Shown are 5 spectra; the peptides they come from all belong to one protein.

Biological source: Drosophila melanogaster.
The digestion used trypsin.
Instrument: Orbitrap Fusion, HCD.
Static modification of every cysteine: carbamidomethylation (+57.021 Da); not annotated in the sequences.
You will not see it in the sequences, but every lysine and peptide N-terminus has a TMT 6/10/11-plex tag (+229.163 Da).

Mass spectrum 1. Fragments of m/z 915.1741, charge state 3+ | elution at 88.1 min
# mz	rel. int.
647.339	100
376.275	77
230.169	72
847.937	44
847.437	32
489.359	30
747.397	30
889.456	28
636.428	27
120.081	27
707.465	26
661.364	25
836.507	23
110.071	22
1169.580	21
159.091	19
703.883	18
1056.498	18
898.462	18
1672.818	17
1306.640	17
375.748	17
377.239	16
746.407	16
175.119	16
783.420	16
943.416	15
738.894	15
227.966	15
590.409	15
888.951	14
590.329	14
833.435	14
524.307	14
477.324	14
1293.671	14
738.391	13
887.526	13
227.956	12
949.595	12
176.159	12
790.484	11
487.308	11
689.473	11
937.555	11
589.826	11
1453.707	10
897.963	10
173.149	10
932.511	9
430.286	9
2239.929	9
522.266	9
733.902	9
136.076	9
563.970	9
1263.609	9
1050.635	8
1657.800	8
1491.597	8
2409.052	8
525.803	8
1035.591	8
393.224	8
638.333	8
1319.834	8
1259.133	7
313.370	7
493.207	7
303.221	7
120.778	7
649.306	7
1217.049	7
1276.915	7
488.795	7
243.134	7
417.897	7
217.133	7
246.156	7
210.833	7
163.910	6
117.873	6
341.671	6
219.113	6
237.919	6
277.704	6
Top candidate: YKPESDDLSAETIEAFLK
Confidence: almost certain, 99%
Other possibilities: none
Marked peaks: imm. F (120.081), imm. Y (136.076), int AF (219.113), whole tag (230.169), int IE (243.134), b2++ (375.748), y1 (376.275), b4++ (488.795), y2 (489.359), b6++ (589.826), b6++ 13C (590.329), y3 (636.428), b7-H2O++ (638.333), b7++ (647.339), b8++ (703.883), y4 (707.465), b9-H2O++ (738.391), b9-H2O++ 13C (738.894), b9++ (747.397), y5 (836.507), b11++ (847.437), b11++ 13C (847.937), b12-H2O++ (888.951), b12-H2O++ 13C (889.456), b12++ (897.963), b12++ 13C (898.462), y6 (949.595), y7 (1050.635), b7 (1293.671)

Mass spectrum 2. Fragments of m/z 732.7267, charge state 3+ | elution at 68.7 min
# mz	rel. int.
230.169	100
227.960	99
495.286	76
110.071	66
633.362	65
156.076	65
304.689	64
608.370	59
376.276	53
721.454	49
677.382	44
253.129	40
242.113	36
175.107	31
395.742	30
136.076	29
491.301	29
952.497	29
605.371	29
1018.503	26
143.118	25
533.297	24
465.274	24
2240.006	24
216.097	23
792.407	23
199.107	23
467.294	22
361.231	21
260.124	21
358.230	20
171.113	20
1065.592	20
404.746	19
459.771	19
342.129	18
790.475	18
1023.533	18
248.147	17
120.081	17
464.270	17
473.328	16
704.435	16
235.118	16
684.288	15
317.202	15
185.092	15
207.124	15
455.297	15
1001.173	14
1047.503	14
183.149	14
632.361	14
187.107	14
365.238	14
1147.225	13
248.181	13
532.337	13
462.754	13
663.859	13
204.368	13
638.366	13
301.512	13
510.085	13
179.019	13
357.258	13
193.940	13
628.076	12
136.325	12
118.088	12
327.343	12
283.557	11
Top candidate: QHLLSQELPEDWDK
Confidence: almost certain, 99%
Other possibilities: none
Marked peaks: imm. H (110.071), whole tag (230.169), b2++ (248.147), b3++ (304.689), int PED (342.129), b1 (358.230), b4++ (361.231), y1 (376.276), b5-H2O++ (395.742), b5++ (404.746), b6-H2O++ (459.771), a2 (467.294), y2 (491.301), b2 (495.286), b7++ (533.297), b3 (608.370), b9++ (638.366), y3 (677.382), b4-NH3 (704.435), b4 (721.454), b5-H2O (790.475), y4 (792.407), y6 (1018.503), b7 (1065.592)

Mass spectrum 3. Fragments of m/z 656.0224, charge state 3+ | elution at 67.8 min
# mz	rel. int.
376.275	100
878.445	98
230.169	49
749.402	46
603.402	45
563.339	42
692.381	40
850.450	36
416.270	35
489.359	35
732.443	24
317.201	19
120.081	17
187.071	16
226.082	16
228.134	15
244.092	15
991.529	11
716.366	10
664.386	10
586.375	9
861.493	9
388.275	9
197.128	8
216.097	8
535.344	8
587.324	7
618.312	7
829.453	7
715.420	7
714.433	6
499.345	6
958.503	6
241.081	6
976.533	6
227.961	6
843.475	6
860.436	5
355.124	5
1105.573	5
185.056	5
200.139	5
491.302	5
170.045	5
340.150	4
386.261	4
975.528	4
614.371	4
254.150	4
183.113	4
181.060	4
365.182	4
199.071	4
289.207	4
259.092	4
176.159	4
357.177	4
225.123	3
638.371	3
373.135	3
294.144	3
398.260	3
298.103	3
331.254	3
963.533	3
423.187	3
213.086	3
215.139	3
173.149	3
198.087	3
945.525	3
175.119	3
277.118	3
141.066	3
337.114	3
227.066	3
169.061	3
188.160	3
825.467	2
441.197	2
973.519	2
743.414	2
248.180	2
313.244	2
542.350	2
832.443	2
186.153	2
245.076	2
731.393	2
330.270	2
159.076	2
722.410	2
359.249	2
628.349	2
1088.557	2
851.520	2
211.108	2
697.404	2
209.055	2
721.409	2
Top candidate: SVFEGELNEENLK
Confidence: almost certain, 99%
Other possibilities: none
Marked peaks: imm. F (120.081), int EG-CO (159.076), int EG-H2O (169.061), int EG (187.071), int LN-CO (200.139), int NE-CO (216.097), int NE-H2O (226.082), int LN (228.134), whole tag (230.169), int EE-H2O (241.081), int NE (244.092), int EE (259.092), int FE (277.118), a1 (289.207), b1 (317.201), int NEE-H2O (355.124), int ELN (357.177), y1-NH3 (359.249), int NEE (373.135), y1 (376.275), a2 (388.275), b2-H2O (398.260), b2 (416.270), y2 (489.359), a3 (535.344), b3 (563.339), y3-NH3 (586.375), y3 (603.402), a4 (664.386), b4 (692.381), y4-H2O (714.433), y4-NH3 (715.420), a5 (721.409), b5-H2O (731.393), y4 (732.443), b5 (749.402), y5-H2O (843.475), a6 (850.450), b6-H2O (860.436), y5 (861.493), b6 (878.445), y6-NH3 (958.503), a7 (963.533), b7-H2O (973.519), y6 (975.528), b7 (991.529), b8 (1105.573)

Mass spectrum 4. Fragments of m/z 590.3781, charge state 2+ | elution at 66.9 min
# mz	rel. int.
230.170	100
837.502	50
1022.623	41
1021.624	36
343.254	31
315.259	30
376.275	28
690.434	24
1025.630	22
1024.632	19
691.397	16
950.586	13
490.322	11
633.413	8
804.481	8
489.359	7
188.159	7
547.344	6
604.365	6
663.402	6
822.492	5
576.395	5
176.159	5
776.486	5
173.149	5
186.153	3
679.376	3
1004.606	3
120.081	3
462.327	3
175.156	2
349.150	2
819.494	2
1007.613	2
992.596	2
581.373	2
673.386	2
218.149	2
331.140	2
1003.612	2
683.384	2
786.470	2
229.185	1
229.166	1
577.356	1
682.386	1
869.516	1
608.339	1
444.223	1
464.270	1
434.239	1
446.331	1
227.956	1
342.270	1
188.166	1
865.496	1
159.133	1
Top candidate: IFGGSIK
Confidence: almost certain, 99%
Other possibilities: none
Marked peaks: imm. F (120.081), whole tag (230.170), a1 (315.259), b1 (343.254), int FGGS (349.150), y1 (376.275), a2 (462.327), y2 (489.359), b2 (490.322), b3 (547.344), y3 (576.395), prec-H2O++ (581.373), b4 (604.365), y4 (633.413), a5 (663.402), b5-H2O (673.386), y5 (690.434), b5 (691.397), a6 (776.486), b6-H2O (786.470), b6 (804.481), y6-H2O (819.494), y6 (837.502)

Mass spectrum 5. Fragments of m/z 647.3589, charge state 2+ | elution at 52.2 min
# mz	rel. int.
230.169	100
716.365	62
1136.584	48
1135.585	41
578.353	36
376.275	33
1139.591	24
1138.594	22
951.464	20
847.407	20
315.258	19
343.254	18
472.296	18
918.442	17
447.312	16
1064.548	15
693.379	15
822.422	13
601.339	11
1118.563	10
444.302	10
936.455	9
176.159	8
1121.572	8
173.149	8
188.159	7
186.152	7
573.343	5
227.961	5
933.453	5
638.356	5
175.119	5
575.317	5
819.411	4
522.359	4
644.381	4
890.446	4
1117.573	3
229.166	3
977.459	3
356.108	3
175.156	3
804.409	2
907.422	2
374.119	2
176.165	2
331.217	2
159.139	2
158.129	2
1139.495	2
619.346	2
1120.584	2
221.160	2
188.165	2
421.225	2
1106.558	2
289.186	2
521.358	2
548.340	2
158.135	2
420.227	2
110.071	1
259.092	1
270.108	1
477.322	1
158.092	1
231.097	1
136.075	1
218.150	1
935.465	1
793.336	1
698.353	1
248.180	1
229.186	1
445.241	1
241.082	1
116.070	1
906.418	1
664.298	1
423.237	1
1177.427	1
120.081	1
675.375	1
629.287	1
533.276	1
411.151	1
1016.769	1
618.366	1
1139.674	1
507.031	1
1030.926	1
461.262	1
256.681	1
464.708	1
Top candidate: LEEDMAK
Confidence: almost certain, 99%
Other possibilities: none
Marked peaks: whole tag (230.169), int EE-CO (231.097), int EE-H2O (241.082), int EE (259.092), a1 (315.258), b1 (343.254), int EED-H2O (356.108), int EED (374.119), y1 (376.275), a2 (444.302), y2 (447.312), b2 (472.296), a3 (573.343), y3 (578.353), b3 (601.339), prec-H2O++ (638.356), y4-H2O (675.375), y4 (693.379), b4-H2O (698.353), b4 (716.365), y5-H2O (804.409), a5 (819.411), y5 (822.422), b5 (847.407), a6 (890.446), b6 (918.442), y6-H2O (933.453), y6 (951.464)

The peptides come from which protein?
Protein disulfide-isomerase (Pdi, P54399).

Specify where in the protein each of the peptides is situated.
SVFEGELNEENLK (214-226), IFGGSIK (248-254), LEEDMAK (320-326), YKPESDDLSAETIEAFLK (327-344), QHLLSQELPEDWDK (353-366).

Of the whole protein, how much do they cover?
covered=59; length=496 residues; coverage=12%